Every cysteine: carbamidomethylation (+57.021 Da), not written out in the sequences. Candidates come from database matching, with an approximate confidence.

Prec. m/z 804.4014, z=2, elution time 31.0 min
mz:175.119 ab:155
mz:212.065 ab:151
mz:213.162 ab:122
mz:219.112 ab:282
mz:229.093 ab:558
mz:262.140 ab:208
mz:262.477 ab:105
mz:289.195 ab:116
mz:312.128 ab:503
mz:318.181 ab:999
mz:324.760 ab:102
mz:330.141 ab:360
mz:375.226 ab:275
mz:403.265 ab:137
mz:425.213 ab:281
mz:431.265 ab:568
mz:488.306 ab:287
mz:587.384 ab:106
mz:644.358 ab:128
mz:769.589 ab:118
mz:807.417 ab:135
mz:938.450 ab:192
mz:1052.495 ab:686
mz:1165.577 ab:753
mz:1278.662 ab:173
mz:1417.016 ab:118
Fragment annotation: 1165.58 [y9]; 1052.50 [y8]; 229.09 [b2]; 312.13 [b3-H2O]; 330.14 [b3]; 425.21 [b4-H2O]; 938.45 [y7]; 1278.66 [y10]; 175.12 [y1]; 212.07 [b2-NH3]; 807.42 [y6]
Leading candidate: NNTIINMYNQNIR
Match probability: 0.99
Backbone bonds with an ion: 7 of 12 | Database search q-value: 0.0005 | Observed mass: 1606.788 Da | Order not fixed by the main ion series: Y8-I12

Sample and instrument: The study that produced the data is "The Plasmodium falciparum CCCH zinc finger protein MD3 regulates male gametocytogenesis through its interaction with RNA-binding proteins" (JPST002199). Sample conditions: organism: Plasmodium falciparum. The enzyme used for digestion was trypsin. Fragmentation was done with HCD.